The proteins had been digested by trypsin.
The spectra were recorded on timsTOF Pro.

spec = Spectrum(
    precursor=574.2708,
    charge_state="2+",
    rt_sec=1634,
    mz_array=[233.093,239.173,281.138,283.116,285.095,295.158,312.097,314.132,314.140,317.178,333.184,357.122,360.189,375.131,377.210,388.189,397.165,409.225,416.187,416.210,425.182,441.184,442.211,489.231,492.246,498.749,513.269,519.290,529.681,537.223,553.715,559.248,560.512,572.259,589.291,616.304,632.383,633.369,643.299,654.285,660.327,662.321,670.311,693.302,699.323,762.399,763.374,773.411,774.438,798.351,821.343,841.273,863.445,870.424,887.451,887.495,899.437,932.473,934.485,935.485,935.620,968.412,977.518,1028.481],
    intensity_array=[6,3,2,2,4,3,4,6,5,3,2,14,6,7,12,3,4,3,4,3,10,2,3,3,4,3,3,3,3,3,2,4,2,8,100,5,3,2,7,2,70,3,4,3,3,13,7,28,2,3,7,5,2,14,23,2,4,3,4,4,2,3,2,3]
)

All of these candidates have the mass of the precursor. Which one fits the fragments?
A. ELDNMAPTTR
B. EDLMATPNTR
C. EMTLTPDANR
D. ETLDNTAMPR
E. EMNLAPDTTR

EMNLAPDTTR (E). Matches (b and y ions) = 1 for A, 0 for B, 1 for C, 0 for D and 7 for E.

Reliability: 99%
Ion assignments: a2 at 233.093; internal PDT at 314.132; b3-18 at 357.122; y3-17 at 360.189; b3 at 375.131; y3 at 377.210; b5 at 559.248; y5-17 at 572.259; y5 at 589.291; y6-17 at 643.299; y6 at 660.327; y7 at 773.411; y8-17 at 870.424; y8 at 887.451